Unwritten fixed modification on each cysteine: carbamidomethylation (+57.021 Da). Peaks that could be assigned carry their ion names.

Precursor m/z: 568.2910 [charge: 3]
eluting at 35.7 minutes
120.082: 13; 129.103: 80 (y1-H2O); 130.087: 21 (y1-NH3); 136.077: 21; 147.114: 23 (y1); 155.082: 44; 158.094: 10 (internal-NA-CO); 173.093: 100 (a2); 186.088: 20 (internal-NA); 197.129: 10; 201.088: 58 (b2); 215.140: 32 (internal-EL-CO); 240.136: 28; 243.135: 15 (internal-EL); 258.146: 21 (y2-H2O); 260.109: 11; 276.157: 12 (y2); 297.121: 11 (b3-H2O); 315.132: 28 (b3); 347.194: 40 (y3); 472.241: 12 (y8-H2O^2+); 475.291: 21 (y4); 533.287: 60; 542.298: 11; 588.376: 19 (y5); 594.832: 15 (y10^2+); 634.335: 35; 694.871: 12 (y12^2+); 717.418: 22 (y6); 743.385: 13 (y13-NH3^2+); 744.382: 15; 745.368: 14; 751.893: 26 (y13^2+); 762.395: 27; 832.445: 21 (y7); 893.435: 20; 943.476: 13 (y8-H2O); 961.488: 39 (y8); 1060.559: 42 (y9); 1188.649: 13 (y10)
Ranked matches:
  AENAEKVEDELKAEK (99%)
Formula: C71H119N19O29 | Monoisotopic mass: 1701.8421 Da | Matched intensity: 71% | Protein match: Leucine-rich repeat flightless-interacting protein 2 (LRRFIP2, Q9Y608) | Protein positions: 665-679 | Protein's organism: Homo sapiens | Stretches of unproven order: A1-E2, A4-E5

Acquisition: The sample analysed here came from Homo sapiens. Fragmentation = HCD.